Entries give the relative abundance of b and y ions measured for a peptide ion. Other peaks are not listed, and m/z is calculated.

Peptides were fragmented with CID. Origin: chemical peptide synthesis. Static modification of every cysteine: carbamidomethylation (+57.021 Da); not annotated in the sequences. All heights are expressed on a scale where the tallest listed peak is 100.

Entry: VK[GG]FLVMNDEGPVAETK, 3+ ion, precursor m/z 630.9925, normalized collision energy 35
m/z = 245.145 y = 2 ann = b3²⁺
m/z = 248.160 y = 11 ann = y2
m/z = 301.687 y = 2 ann = b4²⁺
m/z = 322.684 y = 8 ann = y6²⁺
m/z = 342.214 y = 7 ann = b2
m/z = 351.195 y = 7 ann = y7²⁺
m/z = 377.203 y = 10 ann = y3
m/z = 415.716 y = 7 ann = y8²⁺
m/z = 416.741 y = 8 ann = b6²⁺
m/z = 448.240 y = 27 ann = y4
m/z = 473.763 y = 11 ann = b7²⁺
m/z = 489.282 y = 7 ann = b3
m/z = 530.251 y = 23 ann = y10²⁺
m/z = 531.276 y = 19 ann = b8²⁺
m/z = 547.309 y = 7 ann = y5
m/z = 595.772 y = 51 ann = y11²⁺
m/z = 602.366 y = 18 ann = b4
m/z = 624.308 y = 1 ann = b10²⁺
m/z = 644.361 y = 28 ann = y6
m/z = 645.306 y = 11 ann = y12²⁺
m/z = 672.834 y = 3 ann = b11²⁺
m/z = 701.434 y = 100 ann = b5
m/z = 722.369 y = 13 ann = b12²⁺
m/z = 757.887 y = 10 ann = b13²⁺
m/z = 775.382 y = 10 ann = y14²⁺
m/z = 822.409 y = 26 ann = b14²⁺
m/z = 830.425 y = 39 ann = y8
m/z = 832.475 y = 26 ann = b6
m/z = 872.932 y = 8 ann = b15²⁺
m/z = 896.451 y = 1 ann = y15²⁺
m/z = 945.452 y = 14 ann = y9
m/z = 946.518 y = 9 ann = b7
m/z = 1059.495 y = 7 ann = y10
m/z = 1061.545 y = 4 ann = b8
m/z = 1190.536 y = 3 ann = y11
m/z = 1247.609 y = 2 ann = b10

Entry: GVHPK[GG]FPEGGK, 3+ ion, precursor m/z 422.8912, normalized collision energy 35
m/z = 157.097 y = 2 ann = b2
m/z = 244.129 y = 30 ann = y5²⁺
m/z = 261.156 y = 7 ann = y3
m/z = 294.156 y = 15 ann = b3
m/z = 317.177 y = 12 ann = b5²⁺
m/z = 317.663 y = 1 ann = y6²⁺
m/z = 390.198 y = 70 ann = y4
m/z = 391.209 y = 27 ann = b4
m/z = 439.238 y = 5 ann = b7²⁺
m/z = 487.251 y = 100 ann = y5
m/z = 503.759 y = 8 ann = b8²⁺
m/z = 555.788 y = 33 ann = y9²⁺
m/z = 560.780 y = 1 ann = b10²⁺
m/z = 605.322 y = 2 ann = y10²⁺
m/z = 633.347 y = 4 ann = b5
m/z = 634.320 y = 7 ann = y6
m/z = 780.415 y = 10 ann = b6

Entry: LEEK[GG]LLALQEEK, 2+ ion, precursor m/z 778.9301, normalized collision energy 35
m/z = 243.134 y = 3 ann = b2
m/z = 276.155 y = 5 ann = y2
m/z = 372.177 y = 9 ann = b3
m/z = 405.198 y = 10 ann = y3
m/z = 533.257 y = 31 ann = y4
m/z = 593.346 y = 8 ann = y9²⁺
m/z = 614.314 y = 22 ann = b4
m/z = 646.341 y = 51 ann = y5
m/z = 657.867 y = 29 ann = y10²⁺
m/z = 717.378 y = 100 ann = y6
m/z = 722.388 y = 47 ann = y11²⁺
m/z = 727.398 y = 42 ann = b5
m/z = 830.462 y = 73 ann = y7
m/z = 840.483 y = 57 ann = b6
m/z = 911.520 y = 34 ann = b7
m/z = 943.546 y = 54 ann = y8
m/z = 1024.604 y = 37 ann = b8
m/z = 1152.662 y = 14 ann = b9
m/z = 1185.684 y = 11 ann = y9
m/z = 1281.705 y = 11 ann = b10
m/z = 1314.726 y = 7 ann = y10
m/z = 1410.747 y = 9 ann = b11

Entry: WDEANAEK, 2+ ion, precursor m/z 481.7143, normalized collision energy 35
m/z = 302.114 y = 38 ann = b2
m/z = 347.193 y = 8 ann = y3
m/z = 431.156 y = 15 ann = b3
m/z = 461.235 y = 15 ann = y4
m/z = 532.273 y = 31 ann = y5
m/z = 661.315 y = 100 ann = y6
m/z = 776.342 y = 38 ann = y7

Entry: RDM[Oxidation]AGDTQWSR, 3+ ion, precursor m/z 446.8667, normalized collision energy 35
m/z = 175.119 y = 16 ann = y1
m/z = 210.089 y = 3 ann = b3²⁺
m/z = 224.619 y = 9 ann = y3²⁺
m/z = 245.608 y = 8 ann = b4²⁺
m/z = 262.151 y = 30 ann = y2
m/z = 272.135 y = 3 ann = b2
m/z = 274.118 y = 14 ann = b5²⁺
m/z = 288.648 y = 11 ann = y4²⁺
m/z = 331.632 y = 6 ann = b6²⁺
m/z = 339.172 y = 17 ann = y5²⁺
m/z = 382.156 y = 100 ann = b7²⁺
m/z = 396.685 y = 5 ann = y6²⁺
m/z = 425.196 y = 12 ann = y7²⁺
m/z = 448.230 y = 25 ann = y3
m/z = 490.208 y = 16 ann = b4
m/z = 539.225 y = 39 ann = b9²⁺
m/z = 547.229 y = 16 ann = b5
m/z = 576.289 y = 30 ann = y4
m/z = 582.741 y = 16 ann = b10²⁺
m/z = 591.746 y = 2 ann = y10²⁺
m/z = 662.256 y = 23 ann = b6
m/z = 677.337 y = 6 ann = y5
m/z = 763.304 y = 6 ann = b7
m/z = 792.363 y = 5 ann = y6
m/z = 891.362 y = 3 ann = b8

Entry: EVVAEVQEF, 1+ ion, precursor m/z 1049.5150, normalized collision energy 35
m/z = 328.187 y = 2 ann = b3
m/z = 399.224 y = 5 ann = b4
m/z = 423.187 y = 5 ann = y3
m/z = 522.256 y = 7 ann = y4
m/z = 528.266 y = 22 ann = b5
m/z = 627.335 y = 42 ann = b6
m/z = 651.298 y = 4 ann = y5
m/z = 722.336 y = 11 ann = y6
m/z = 755.393 y = 29 ann = b7
m/z = 821.404 y = 8 ann = y7
m/z = 884.436 y = 100 ann = b8

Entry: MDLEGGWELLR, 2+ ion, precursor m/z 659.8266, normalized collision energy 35
m/z = 247.075 y = 12 ann = b2
m/z = 288.203 y = 8 ann = y2
m/z = 358.708 y = 5 ann = y5²⁺
m/z = 360.159 y = 17 ann = b3
m/z = 401.287 y = 12 ann = y3
m/z = 415.730 y = 2 ann = y7²⁺
m/z = 489.201 y = 24 ann = b4
m/z = 530.330 y = 23 ann = y4
m/z = 536.793 y = 30 ann = y9²⁺
m/z = 546.223 y = 6 ann = b5
m/z = 594.306 y = 3 ann = y10²⁺
m/z = 603.244 y = 5 ann = b6
m/z = 716.409 y = 16 ann = y5
m/z = 773.430 y = 23 ann = y6
m/z = 789.324 y = 9 ann = b7
m/z = 830.452 y = 100 ann = y7
m/z = 918.366 y = 6 ann = b8
m/z = 959.495 y = 40 ann = y8
m/z = 1031.450 y = 7 ann = b9
m/z = 1072.579 y = 17 ann = y9
m/z = 1144.534 y = 10 ann = b10
m/z = 1187.605 y = 5 ann = y10

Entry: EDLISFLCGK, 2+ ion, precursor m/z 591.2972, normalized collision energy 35
m/z = 204.134 y = 2 ann = y2
m/z = 245.077 y = 4 ann = b2
m/z = 312.662 y = 2 ann = y5²⁺
m/z = 358.161 y = 12 ann = b3
m/z = 364.165 y = 13 ann = y3
m/z = 412.720 y = 2 ann = y7²⁺
m/z = 469.262 y = 2 ann = y8²⁺
m/z = 471.245 y = 11 ann = b4
m/z = 477.249 y = 19 ann = y4
m/z = 558.277 y = 3 ann = b5
m/z = 624.317 y = 20 ann = y5
m/z = 705.345 y = 2 ann = b6
m/z = 711.349 y = 100 ann = y6
m/z = 818.429 y = 3 ann = b7
m/z = 824.433 y = 16 ann = y7
m/z = 937.518 y = 5 ann = y8
m/z = 978.460 y = 2 ann = b8